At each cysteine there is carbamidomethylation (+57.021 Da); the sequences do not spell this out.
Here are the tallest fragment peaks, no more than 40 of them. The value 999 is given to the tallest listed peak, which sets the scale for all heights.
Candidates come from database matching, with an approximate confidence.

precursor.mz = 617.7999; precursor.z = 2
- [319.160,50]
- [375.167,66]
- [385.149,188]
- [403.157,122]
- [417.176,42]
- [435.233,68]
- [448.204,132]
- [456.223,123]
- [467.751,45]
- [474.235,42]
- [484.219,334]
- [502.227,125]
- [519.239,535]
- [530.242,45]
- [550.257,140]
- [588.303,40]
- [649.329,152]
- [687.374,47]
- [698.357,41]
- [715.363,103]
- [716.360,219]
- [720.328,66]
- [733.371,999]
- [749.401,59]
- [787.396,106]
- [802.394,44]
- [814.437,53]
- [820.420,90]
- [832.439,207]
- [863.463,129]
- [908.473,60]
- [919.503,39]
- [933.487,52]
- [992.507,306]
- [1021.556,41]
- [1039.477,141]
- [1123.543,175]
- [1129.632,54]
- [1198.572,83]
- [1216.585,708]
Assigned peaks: none made
Match: no confident match
Precursor neutral mass: 1233.585 Da

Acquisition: Sample organism: Mus musculus. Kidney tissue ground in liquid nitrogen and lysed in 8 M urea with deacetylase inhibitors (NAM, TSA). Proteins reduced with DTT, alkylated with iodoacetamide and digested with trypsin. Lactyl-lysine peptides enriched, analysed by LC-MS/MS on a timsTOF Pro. The sample: material: kidney. Proteolysis: trypsin. What were the spectra measured on? timsTOF Pro. Note that fragments of known charge are reported as if singly charged.